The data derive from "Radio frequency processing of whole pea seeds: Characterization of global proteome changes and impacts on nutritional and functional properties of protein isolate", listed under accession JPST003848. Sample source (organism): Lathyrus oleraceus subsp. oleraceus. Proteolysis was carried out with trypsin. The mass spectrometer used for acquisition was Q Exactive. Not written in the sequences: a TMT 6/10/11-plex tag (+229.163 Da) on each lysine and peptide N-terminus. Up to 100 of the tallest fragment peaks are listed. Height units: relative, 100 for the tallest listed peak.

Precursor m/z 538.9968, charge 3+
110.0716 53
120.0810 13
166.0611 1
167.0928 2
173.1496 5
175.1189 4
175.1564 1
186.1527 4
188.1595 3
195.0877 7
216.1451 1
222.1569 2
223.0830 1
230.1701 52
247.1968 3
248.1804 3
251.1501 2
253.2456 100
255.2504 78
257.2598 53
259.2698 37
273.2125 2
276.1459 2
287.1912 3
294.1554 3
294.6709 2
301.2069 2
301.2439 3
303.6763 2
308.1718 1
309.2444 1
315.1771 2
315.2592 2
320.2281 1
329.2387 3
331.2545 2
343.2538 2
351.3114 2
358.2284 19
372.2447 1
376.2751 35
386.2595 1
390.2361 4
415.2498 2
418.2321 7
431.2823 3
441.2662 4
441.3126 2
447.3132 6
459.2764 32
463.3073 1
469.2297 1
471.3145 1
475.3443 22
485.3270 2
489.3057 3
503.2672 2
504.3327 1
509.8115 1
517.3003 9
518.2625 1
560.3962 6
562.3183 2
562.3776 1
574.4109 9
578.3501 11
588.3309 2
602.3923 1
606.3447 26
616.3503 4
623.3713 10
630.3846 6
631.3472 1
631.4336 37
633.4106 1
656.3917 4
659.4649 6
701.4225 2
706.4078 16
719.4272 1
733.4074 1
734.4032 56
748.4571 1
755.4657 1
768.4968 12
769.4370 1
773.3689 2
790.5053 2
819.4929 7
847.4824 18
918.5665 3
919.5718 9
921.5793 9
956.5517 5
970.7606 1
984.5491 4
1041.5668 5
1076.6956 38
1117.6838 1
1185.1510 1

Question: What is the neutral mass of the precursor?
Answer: (m/z − 1.00728) × 3 = 1613.969 Da.

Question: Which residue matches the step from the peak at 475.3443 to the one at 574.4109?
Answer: The interval measures 99.0666 and matches valine (V), residue mass 99.0684.

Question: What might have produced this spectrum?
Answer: QTFQLHGVVK (prob. 99%)

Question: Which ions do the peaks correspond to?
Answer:
376.28 → y1+
475.34 → y2+
574.41 → y3+
631.43 → y4+
768.50 → y5+
358.23 → b1+
459.28 → b2+
606.34 → b3+
734.40 → b4+
847.48 → b5+
984.55 → b6+
1041.57 → b7+
441.27 → b2-H2O+
588.33 → b3-H2O+
431.28 → a2+
578.35 → a3+
706.41 → a4+
819.49 → a5+
956.55 → a6+
294.16 → int HGV
308.17 → int LHG
110.07 → imm H
120.08 → imm F
230.17 → whole tag

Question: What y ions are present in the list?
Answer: y1, y2, y3, y4 and y5.

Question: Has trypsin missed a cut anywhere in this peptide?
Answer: None.